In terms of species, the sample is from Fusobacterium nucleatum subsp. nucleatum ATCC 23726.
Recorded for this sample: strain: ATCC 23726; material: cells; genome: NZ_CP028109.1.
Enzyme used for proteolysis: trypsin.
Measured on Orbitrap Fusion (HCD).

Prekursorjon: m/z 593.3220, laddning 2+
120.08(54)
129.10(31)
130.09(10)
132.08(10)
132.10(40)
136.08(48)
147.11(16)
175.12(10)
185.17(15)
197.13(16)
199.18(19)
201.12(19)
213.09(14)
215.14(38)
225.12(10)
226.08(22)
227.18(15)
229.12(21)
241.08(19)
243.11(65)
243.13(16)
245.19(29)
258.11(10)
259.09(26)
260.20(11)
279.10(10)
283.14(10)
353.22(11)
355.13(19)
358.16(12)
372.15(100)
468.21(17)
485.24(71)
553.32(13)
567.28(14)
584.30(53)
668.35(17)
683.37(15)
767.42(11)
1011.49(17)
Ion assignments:
132.10  y1
245.19  y2
243.11  b2
372.15  b3
485.24  b4
584.30  b5
683.37  b6
227.18  y2-H2O
226.08  b2-NH3
355.13  b3-NH3
468.21  b4-NH3
567.28  b5-NH3
201.12  internal VE-CO
215.14  internal EI-CO
225.12  internal EI-H2O
229.12  internal VE
241.08  internal EE-H2O
243.13  internal EI
258.11  internal QE
259.09  internal EE
358.16  internal VEE
Possible identities:
  NQEIVVEELI (confidence 99%)
Modifications: none
Elemental formula: C52H88N12O19
Error: +0.5 ppm
Matched intensity: 65%
Cleavages seen: 7 of 9
Taxon: Fusobacterium nucleatum
Precursor neutral mass: 1184.629 Da
Stretches of unproven order: N1-Q2